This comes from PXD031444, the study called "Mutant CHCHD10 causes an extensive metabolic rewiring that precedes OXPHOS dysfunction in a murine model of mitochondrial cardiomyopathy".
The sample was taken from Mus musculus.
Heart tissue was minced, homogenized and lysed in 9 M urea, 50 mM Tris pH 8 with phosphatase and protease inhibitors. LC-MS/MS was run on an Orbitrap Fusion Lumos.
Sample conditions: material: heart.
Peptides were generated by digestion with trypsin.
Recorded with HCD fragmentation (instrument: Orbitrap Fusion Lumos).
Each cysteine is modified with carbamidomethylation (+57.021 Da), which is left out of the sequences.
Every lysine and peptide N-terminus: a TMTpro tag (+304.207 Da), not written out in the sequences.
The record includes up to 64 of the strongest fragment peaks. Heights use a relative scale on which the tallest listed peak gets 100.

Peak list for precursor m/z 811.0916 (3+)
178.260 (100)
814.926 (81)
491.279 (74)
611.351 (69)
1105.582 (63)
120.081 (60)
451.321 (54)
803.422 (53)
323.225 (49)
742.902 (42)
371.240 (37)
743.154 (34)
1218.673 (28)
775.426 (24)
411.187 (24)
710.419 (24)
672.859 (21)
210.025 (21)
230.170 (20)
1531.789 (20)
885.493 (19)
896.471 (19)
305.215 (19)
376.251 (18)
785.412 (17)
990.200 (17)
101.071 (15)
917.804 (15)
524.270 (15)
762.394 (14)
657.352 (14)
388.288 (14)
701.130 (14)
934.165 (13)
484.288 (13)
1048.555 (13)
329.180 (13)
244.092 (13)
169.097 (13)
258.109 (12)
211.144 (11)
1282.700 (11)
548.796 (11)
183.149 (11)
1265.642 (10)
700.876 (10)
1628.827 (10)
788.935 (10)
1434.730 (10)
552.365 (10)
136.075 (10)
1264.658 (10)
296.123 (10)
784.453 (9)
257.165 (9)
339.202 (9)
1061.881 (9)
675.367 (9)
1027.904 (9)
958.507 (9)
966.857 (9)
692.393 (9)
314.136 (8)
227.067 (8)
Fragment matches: 814.926 y14 2+, 491.279 b2, 1105.582 y9, 803.422 b5, 371.240 y3, 1218.673 y10, 775.426 a5, 411.187 internal-PPSE, 1531.789 y13, 885.493 y7, 305.215 cleaved tag, 376.251 b1, 785.412 b5-H2O, 101.071 immonium Q, 524.270 internal-PPSEL, 657.352 b4-H2O, 1048.555 y8, 1628.827 y14, 1434.730 y12, 136.075 immonium Y, 296.123 internal-PSE-H2O, 784.453 y6, 257.165 y2-NH3, 675.367 b4, 314.136 internal-PSE
Rank 1: ADPSQPPSELGYTWNIPVR - 0.99
PTMs: only the fixed ones; Formula: C104[13C]7H168N26[15N]2O33; Calculated monoisotopic mass: 2430.2504 Da; Mass error: +1.1 ppm; Backbone bonds with an ion: 12 of 18; Source protein: Glutamyl aminopeptidase (Enpep, P16406); Protein positions: 558-576; Taxon: Mus musculus; Measured neutral mass: 2430.253 Da